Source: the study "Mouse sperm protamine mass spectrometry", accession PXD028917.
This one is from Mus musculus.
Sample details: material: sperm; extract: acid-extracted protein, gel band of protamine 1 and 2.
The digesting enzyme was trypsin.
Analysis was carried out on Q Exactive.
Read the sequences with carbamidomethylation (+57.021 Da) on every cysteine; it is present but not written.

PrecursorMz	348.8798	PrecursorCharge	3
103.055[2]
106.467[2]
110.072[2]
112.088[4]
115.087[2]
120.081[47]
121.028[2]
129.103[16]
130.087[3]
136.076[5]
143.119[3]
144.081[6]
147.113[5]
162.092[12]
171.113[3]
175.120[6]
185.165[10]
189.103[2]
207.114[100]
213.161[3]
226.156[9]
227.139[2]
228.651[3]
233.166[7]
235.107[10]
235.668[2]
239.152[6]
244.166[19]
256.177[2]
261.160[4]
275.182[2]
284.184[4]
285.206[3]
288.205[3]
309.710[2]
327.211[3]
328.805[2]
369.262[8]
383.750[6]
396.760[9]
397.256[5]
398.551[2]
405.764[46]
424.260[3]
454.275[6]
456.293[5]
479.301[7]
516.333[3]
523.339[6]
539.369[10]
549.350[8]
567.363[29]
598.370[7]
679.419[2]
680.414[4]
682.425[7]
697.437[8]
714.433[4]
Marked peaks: 147.113 = y1 +K | 244.166 = y2 +P | 598.370 = y5 +RPT | 697.437 = y6 +V | 405.764 = y7++ +L | 479.301 = y8++ +F | 235.107 = b2 +SF | 129.103 = y1-H2O | 130.087 = y1-NH3 | 226.156 = y2-H2O | 227.139 = y2-NH3 | 424.260 = y4-H2O | 680.414 = y6-NH3 | 396.760 = y7-H2O++ | 397.256 = y7-NH3++ | 207.114 = a2 | 185.165 = int. LV-CO | 213.161 = int. LV | 233.166 = int. FL-CO | 256.177 = int. VR | 261.160 = int. FL | 369.262 = int. LVR | 454.275 = int. VRPT | 516.333 = int. FLVR | 112.088 = imm R-NH3 | 120.081 = imm F
Rank 1: SFLVRPTPK, probability 99%
Modifications: none; Theoretical neutral mass: 1043.6128 Da; Mass error: +4.6 ppm; Matched intensity: 69%; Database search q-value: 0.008; Taxon: Mus musculus; Precursor neutral mass: 1043.618 Da; Order not shown by the fragments: R5-T7